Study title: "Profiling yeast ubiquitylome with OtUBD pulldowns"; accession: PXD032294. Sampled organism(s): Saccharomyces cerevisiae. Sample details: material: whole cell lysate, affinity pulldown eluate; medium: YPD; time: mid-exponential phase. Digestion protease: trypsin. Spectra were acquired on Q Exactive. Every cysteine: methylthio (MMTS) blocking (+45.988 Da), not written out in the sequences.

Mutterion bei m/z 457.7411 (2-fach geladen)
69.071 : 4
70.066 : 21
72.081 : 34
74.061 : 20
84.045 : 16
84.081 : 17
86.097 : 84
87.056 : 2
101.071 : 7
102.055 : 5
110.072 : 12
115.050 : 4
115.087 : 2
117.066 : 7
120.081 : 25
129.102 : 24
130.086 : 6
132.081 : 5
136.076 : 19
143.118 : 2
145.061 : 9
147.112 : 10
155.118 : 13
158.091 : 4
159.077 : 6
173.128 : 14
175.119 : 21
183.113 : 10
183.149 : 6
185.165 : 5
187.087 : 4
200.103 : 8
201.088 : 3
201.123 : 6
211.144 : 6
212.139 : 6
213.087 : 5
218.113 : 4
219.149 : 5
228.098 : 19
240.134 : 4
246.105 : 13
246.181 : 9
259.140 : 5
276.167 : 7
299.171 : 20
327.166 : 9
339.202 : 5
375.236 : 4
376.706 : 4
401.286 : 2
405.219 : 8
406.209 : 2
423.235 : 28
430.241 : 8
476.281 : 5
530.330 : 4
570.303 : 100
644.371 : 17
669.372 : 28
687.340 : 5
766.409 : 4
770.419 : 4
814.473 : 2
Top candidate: SGTVFFTR
Assignment confidence: 99%
Modified residues: none
Elemental formula: C42H63N11O12
Calculated mass: 913.4658 Da
Mass error: +2.1 ppm
Explained intensity: 49%
Cleavages seen: 6 of 7
Residues the ladder does not order: S1-G2
What each peak is: 175.12 is y1, 276.17 is y2, 423.24 is y3, 570.30 is y4, 669.37 is y5, 770.42 is y6, 145.06 is b2, 246.11 is b3, 158.09 is y1-17, 259.14 is y2-17, 406.21 is y3-17, 376.71 is y6-18(2+), 228.10 is b3-18, 327.17 is b4-18, 117.07 is a2, 218.11 is a3, 159.08 is int GT, 173.13 is int TV-28, 183.11 is int TV-18, 201.12 is int TV, 72.08 is imm V, 74.06 is imm T, 120.08 is imm F